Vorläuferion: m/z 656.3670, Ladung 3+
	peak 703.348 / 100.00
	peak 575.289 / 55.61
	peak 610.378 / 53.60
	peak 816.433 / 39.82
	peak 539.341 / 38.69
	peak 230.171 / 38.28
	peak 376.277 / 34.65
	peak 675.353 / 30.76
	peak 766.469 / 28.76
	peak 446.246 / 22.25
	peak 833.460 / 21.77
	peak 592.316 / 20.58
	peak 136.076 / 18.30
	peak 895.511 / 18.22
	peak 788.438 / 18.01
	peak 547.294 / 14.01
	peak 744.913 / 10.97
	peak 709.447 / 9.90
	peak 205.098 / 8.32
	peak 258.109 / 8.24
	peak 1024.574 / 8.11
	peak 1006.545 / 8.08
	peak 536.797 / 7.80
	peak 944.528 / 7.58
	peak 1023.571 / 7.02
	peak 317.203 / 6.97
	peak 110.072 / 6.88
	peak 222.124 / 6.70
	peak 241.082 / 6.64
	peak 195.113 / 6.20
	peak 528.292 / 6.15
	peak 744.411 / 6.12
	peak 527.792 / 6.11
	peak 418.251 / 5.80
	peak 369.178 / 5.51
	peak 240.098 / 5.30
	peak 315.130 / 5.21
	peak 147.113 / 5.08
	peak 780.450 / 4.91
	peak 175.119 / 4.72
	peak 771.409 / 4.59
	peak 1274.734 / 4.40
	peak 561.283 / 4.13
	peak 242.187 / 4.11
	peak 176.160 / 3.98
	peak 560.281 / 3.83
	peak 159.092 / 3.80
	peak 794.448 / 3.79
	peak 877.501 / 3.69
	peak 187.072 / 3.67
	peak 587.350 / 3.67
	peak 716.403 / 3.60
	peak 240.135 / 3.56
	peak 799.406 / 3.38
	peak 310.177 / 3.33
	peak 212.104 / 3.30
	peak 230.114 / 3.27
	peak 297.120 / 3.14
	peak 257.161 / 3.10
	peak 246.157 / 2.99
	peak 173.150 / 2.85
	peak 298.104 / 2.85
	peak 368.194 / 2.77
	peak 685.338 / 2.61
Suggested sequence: SEEQLK[TMT6plex]QEGVAYK[TMT6plex]
ID confidence: secure
Alternative assignments: none
Modified residues: a TMT 6/10/11-plex tag on K6 and a TMT 6/10/11-plex tag on K13
Chemical formula: C81[13C]8H145N19[15N]2O28
Precursor error: +0.7 ppm
Bonds covered: 7 of 12
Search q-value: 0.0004
Organism: Drosophila melanogaster
Neutral mass: 1966.079 Da
Annotation: y1 376.277 | y2 539.341 | y3 610.378 | y4 709.447 | y5 766.469 | y6 895.511 | y7 1023.571 | b6 944.528 | b7(2+) 536.797 | y6-H2O 877.501 | y7-NH3 1006.545 | b7-H2O(2+) 527.792 | b8-H2O(2+) 592.316 | QEG-H2O internal 297.120 | QEG internal 315.130 | Imm-Y 136.076 | intact tag 230.171 | b7-H2O(2+) iso1 528.292 | y7 iso1 1024.574

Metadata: This one is from Drosophila melanogaster. Peptides were produced with trypsin as the protease. Precursors were fragmented using HCD.